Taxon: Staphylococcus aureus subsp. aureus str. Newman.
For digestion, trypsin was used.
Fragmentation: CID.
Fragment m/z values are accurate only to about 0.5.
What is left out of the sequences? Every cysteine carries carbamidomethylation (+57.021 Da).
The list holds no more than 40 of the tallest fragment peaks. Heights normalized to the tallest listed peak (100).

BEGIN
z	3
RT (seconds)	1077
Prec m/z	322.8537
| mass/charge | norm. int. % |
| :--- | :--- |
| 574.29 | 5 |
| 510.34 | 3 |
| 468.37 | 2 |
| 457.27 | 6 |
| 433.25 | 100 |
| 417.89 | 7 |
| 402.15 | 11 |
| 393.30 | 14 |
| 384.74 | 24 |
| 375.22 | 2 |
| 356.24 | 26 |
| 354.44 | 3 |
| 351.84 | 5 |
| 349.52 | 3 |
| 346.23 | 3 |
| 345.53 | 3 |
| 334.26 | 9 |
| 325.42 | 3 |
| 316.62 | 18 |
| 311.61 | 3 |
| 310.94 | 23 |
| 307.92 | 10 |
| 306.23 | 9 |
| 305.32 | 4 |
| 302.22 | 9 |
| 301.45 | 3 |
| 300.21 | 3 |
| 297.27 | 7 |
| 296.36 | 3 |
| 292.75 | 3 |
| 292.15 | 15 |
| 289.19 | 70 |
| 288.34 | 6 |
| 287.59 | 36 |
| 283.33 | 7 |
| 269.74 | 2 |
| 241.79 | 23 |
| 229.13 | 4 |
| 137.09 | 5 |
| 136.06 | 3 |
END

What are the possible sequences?
#1 YK[+8.0142]PITNGR[+10.0083] 95%

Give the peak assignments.
y4(2+) = 229.13, b2 = 300.21, b5(2+) = 306.23, y6(2+) = 334.26, y3 = 356.24, y7-18(2+) = 393.30, y7(2+) = 402.15, y4 = 457.27, b4 = 510.34

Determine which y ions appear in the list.
y3, y4, y6 and y7.

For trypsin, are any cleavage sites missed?
No site was missed.

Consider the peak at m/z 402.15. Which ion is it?
Identity of m/z 402.15: y7(2+) - the last 7 residues (KPITNGR), charge 2+.

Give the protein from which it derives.
Large ribosomal subunit protein uL2 (rplB, A6QJ89), residues 6 to 13.